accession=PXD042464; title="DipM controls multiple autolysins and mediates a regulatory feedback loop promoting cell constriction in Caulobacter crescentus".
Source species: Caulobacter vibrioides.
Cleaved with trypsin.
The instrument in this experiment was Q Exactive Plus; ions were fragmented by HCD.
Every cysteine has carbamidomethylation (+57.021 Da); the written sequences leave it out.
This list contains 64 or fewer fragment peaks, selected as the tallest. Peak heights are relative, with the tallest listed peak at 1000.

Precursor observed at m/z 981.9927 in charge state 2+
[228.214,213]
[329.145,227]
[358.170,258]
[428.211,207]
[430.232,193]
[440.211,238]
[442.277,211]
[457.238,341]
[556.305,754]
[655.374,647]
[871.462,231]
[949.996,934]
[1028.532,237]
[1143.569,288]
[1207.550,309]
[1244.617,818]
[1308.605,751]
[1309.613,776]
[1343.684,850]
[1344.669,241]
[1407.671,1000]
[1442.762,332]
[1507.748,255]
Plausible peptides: {"KNDVVVTDQELTDAIM(+15.99)R": "90%"}
Calculated monoisotopic mass: 1961.9728 Da
Precursor mass error: -1.0 ppm
Source protein: Trigger factor (tig, B8GX17)
Residues the ladder does not order: K1-D3, D8-R17
Fragment ions:
[228.214,213] <?>
[329.145,227] <internal-NDV>
[358.170,258] <b3>
[428.211,207] <internal-NDVV>
[430.232,193] <?>
[440.211,238] <b4-NH3>
[442.277,211] <y4-CH4SO>
[457.238,341] <b4>
[556.305,754] <b5>
[655.374,647] <b6>
[871.462,231] <?>
[949.996,934] <precursor-CH4SO(2+)>
[1028.532,237] <y9-CH4SO>
[1143.569,288] <?>
[1207.550,309] <y10>
[1244.617,818] <?>
[1308.605,751] <y11>
[1309.613,776] <y11 iso1>
[1343.684,850] <?>
[1344.669,241] <?>
[1407.671,1000] <y12>
[1442.762,332] <?>
[1507.748,255] <?>